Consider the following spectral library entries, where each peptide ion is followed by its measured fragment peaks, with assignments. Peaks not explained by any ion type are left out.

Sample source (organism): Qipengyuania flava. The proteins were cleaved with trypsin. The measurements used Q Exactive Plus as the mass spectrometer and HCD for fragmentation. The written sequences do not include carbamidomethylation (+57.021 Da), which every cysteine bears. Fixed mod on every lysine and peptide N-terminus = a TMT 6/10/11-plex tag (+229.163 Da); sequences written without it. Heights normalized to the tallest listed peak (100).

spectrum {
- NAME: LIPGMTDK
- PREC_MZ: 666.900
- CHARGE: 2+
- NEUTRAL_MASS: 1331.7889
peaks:
- m_z: 155.081 | h: 2 | annotation: internal PG
- m_z: 230.170 | h: 73 | annotation: tag ion
- m_z: 315.259 | h: 29 | annotation: a1
- m_z: 343.253 | h: 100 | annotation: b1
- m_z: 359.250 | h: 1 | annotation: y1-NH3
- m_z: 376.274 | h: 53 | annotation: y1
- m_z: 428.343 | h: 15 | annotation: a2
- m_z: 439.236 | h: 3 | annotation: y6 2+
- m_z: 456.337 | h: 73 | annotation: b2
- m_z: 491.300 | h: 9 | annotation: y2
- m_z: 495.774 | h: 1 | annotation: y7 2+
- m_z: 502.198 | h: 2 | annotation: internal PGMTD
- m_z: 592.349 | h: 10 | annotation: y3
- m_z: 723.377 | h: 2 | annotation: y4
- m_z: 780.412 | h: 10 | annotation: y5
- m_z: 859.441 | h: 3 | annotation: y6-H2O
- m_z: 877.463 | h: 91 | annotation: y6
- m_z: 957.528 | h: 6 | annotation: b7
- m_z: 990.540 | h: 12 | annotation: y7
}
Confidence: confident

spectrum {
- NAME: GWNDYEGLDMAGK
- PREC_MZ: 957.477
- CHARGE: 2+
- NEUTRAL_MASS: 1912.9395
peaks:
- m_z: 136.076 | h: 4 | annotation: Y immonium
- m_z: 159.091 | h: 6 | annotation: W immonium
- m_z: 230.170 | h: 96 | annotation: tag ion
- m_z: 287.190 | h: 25 | annotation: b1
- m_z: 376.273 | h: 29 | annotation: y1
- m_z: 433.296 | h: 47 | annotation: y2
- m_z: 445.275 | h: 17 | annotation: a2
- m_z: 473.271 | h: 19 | annotation: b2
- m_z: 504.333 | h: 18 | annotation: y3
- m_z: 587.312 | h: 12 | annotation: b3
- m_z: 635.373 | h: 64 | annotation: y4
- m_z: 702.340 | h: 100 | annotation: b4
- m_z: 750.404 | h: 24 | annotation: y5
- m_z: 865.401 | h: 16 | annotation: b5
- m_z: 920.506 | h: 24 | annotation: y7
- m_z: 948.468 | h: 18 | annotation: prec-H2O 2+
- m_z: 948.968 | h: 34 | annotation: prec-NH3 2+
- m_z: 994.445 | h: 26 | annotation: b6
- m_z: 1049.548 | h: 12 | annotation: y8
- m_z: 1051.465 | h: 12 | annotation: b7
- m_z: 1164.540 | h: 12 | annotation: b8
- m_z: 1212.606 | h: 37 | annotation: y9
- m_z: 1279.576 | h: 48 | annotation: b9
- m_z: 1410.616 | h: 11 | annotation: b10
- m_z: 1441.670 | h: 10 | annotation: y11
- m_z: 1481.642 | h: 10 | annotation: b11
}
Confidence: confident

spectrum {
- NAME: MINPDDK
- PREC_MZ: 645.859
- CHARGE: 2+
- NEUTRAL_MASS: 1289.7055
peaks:
- m_z: 230.170 | h: 100 | annotation: tag ion
- m_z: 333.214 | h: 18 | annotation: a1
- m_z: 361.210 | h: 35 | annotation: b1
- m_z: 376.275 | h: 70 | annotation: y1
- m_z: 446.298 | h: 6 | annotation: a2
- m_z: 474.290 | h: 19 | annotation: b2
- m_z: 491.302 | h: 35 | annotation: y2
- m_z: 588.337 | h: 24 | annotation: b3
- m_z: 637.345 | h: 7 | annotation: prec-NH3 2+
- m_z: 685.381 | h: 3 | annotation: b4
- m_z: 703.383 | h: 33 | annotation: y4
- m_z: 800.413 | h: 20 | annotation: b5
- m_z: 817.414 | h: 15 | annotation: y5
- m_z: 915.441 | h: 16 | annotation: b6
- m_z: 930.509 | h: 15 | annotation: y6
}
Confidence: confident

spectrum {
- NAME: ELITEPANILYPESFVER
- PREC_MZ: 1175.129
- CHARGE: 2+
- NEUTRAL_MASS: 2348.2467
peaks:
- m_z: 112.087 | h: 3 | annotation: R-NH3 immonium
- m_z: 158.093 | h: 3 | annotation: y1-NH3
- m_z: 175.118 | h: 34 | annotation: y1
- m_z: 227.102 | h: 4 | annotation: internal EP
- m_z: 230.170 | h: 30 | annotation: tag ion
- m_z: 283.139 | h: 9 | annotation: internal PAN
- m_z: 304.162 | h: 3 | annotation: y2
- m_z: 314.132 | h: 4 | annotation: internal PES
- m_z: 331.217 | h: 22 | annotation: a1
- m_z: 359.212 | h: 87 | annotation: b1
- m_z: 396.223 | h: 6 | annotation: internal PANI
- m_z: 403.231 | h: 3 | annotation: y3
- m_z: 444.301 | h: 20 | annotation: a2
- m_z: 461.203 | h: 3 | annotation: internal PESF
- m_z: 472.296 | h: 100 | annotation: b2
- m_z: 509.309 | h: 4 | annotation: internal PANIL
- m_z: 550.299 | h: 4 | annotation: y4
- m_z: 557.390 | h: 14 | annotation: a3
- m_z: 560.273 | h: 3 | annotation: internal PESFV
- m_z: 585.379 | h: 77 | annotation: b3
- m_z: 637.329 | h: 24 | annotation: y5
- m_z: 668.415 | h: 9 | annotation: b4-H2O
- m_z: 686.427 | h: 44 | annotation: b4
- m_z: 787.476 | h: 16 | annotation: a5
- m_z: 797.458 | h: 21 | annotation: b5-H2O
- m_z: 815.469 | h: 98 | annotation: b5
- m_z: 846.398 | h: 8 | annotation: y7-NH3
- m_z: 863.423 | h: 51 | annotation: y7
- m_z: 912.528 | h: 4 | annotation: b6
- m_z: 983.557 | h: 6 | annotation: b7
- m_z: 1026.481 | h: 18 | annotation: y8
- m_z: 1097.601 | h: 14 | annotation: b8
- m_z: 1139.572 | h: 15 | annotation: y9
- m_z: 1166.126 | h: 10 | annotation: prec-H2O 2+
- m_z: 1166.625 | h: 21 | annotation: prec-NH3 2+
- m_z: 1210.685 | h: 12 | annotation: b9
- m_z: 1252.655 | h: 6 | annotation: y10
- m_z: 1323.771 | h: 15 | annotation: b10
- m_z: 1366.694 | h: 7 | annotation: y11
- m_z: 1486.830 | h: 14 | annotation: b11
- m_z: 1534.787 | h: 78 | annotation: y13
- m_z: 1663.830 | h: 12 | annotation: y14
- m_z: 1764.877 | h: 30 | annotation: y15
- m_z: 1877.953 | h: 11 | annotation: y16
}
Confidence: confident